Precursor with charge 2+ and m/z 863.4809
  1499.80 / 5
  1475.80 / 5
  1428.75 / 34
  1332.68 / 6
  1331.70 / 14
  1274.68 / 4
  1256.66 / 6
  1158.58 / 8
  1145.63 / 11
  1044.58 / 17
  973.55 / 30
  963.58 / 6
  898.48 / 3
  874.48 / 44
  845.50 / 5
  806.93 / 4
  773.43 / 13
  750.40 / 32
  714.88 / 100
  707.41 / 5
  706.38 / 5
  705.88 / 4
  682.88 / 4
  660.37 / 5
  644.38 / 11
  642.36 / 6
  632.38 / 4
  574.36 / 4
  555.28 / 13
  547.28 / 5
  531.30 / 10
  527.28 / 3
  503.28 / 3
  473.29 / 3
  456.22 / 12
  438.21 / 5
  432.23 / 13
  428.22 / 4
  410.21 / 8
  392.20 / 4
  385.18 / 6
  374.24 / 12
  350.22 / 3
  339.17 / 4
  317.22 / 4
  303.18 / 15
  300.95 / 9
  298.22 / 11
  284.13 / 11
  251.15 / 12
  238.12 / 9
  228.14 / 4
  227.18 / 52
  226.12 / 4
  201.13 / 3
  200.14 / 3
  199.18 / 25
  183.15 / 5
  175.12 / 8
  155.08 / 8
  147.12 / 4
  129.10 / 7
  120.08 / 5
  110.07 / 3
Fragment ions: 175.12 is y1 +R | 303.18 is y2 +Q | 432.23 is y3 +E | 531.30 is y4 +V | 644.38 is y5 +L | 773.43 is y6 +E | 874.48 is y7 +T | 973.55 is y8 +V | 1044.58 is y9 +A | 1145.63 is y10 +T | 1274.68 is y11 +T[Formyl] | 1331.70 is y12 +G | 1428.75 is y13 +P | 714.88 is y13^2 | 1499.80 is y14 +A | 750.40 is y14^2 | 227.18 is b2 +LL | 298.22 is b3 +A | 1256.66 is y11-H2O | 705.88 is y13-H2O^2 | 199.18 is a2 | 155.08 is int(PG) | 201.13 is int(VT) | 226.12 is int(APG) | 284.13 is int(PGT[Formyl]) | 385.18 is int(PGT[Formyl]T) | 456.22 is int(PGT[Formyl]TA) | 555.28 is int(PGT[Formyl]TAV) | 706.38 is y13-H2O^2 13C
Match: LLAPGT[Formyl]TAVTELVEQR
Confidence: very likely, 90%
Other contenders: none
Modified residues: formylation on T6
Molecular formula: C75H128N20O26
Theoretical neutral mass: 1724.9309 Da
Intensity explained: 74%
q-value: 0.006
Neutral mass: 1724.947 Da

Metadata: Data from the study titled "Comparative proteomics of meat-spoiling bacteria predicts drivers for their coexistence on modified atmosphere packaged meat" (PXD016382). Experimental condition: material: bacterial cells; medium: meat simulation medium; time: exponential growth phase. Digest: trypsin. The mass spectrometer used was Q Exactive HF-X, with HCD as the fragmentation method.